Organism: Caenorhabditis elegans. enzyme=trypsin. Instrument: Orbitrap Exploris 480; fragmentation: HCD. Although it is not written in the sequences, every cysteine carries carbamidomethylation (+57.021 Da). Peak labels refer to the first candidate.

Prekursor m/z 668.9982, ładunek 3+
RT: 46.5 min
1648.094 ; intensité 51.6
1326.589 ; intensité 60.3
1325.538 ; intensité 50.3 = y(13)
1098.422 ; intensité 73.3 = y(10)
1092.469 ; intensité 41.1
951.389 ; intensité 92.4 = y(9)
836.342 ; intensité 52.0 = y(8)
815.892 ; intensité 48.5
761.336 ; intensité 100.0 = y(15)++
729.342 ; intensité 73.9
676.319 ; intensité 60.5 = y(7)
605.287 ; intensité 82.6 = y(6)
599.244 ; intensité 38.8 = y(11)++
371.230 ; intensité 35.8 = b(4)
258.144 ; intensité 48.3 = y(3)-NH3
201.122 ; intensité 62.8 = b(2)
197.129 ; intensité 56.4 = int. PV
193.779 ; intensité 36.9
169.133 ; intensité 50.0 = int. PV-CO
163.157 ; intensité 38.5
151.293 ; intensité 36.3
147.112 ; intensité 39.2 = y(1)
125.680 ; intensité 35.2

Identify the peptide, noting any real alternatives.
ISLGLPVGAVM[Oxidation]N[Deamidated]CADNTGAK
Match confidence: 0.99

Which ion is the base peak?
Peak at m/z 761.336, assigned y(15)++: the last 15 residues (PVGAVMNCADNTGAK), charge 2+.